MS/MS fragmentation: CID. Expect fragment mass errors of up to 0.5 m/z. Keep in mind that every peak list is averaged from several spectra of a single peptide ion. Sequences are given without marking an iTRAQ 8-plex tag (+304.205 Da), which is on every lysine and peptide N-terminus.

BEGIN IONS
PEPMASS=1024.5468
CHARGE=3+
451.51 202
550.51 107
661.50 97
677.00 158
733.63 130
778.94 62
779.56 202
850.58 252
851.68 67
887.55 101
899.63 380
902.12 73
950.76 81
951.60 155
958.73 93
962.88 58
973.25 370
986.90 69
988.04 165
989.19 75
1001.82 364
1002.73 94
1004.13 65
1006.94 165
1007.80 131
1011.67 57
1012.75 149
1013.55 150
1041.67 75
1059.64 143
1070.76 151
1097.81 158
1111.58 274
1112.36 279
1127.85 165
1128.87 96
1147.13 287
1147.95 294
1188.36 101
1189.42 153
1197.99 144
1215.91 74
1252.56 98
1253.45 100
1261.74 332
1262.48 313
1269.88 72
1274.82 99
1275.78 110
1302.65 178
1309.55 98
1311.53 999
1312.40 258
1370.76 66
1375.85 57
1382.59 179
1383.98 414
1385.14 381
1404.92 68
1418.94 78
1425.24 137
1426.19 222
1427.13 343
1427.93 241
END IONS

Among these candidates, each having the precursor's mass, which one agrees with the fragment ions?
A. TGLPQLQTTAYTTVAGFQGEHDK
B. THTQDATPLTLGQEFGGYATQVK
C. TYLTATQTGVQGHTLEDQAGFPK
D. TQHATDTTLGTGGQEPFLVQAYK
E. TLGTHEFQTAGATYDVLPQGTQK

B: THTQDATPLTLGQEFGGYATQVK.

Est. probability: 99%
Annotation:
  451.51 y1
  550.51 y2
  779.56 y4
  850.58 y5
  1013.55 y6
  1070.76 y7
  1127.85 y8
  1274.82 y9
  902.12 y14++
  887.55 b5
  1059.64 b7
  1269.88 b9
  1370.76 b10
  899.63 b14++
  973.25 b15++
  1001.82 b16++
  1111.58 b18++
  1147.13 b19++
  1197.99 b20++
  1261.74 b21++
  1311.53 b22++
  661.50 y3-NH3
  1041.67 b7-H2O
  733.63 b11-H2O++
  958.73 y15++ or b6
  1128.87 y8 M+1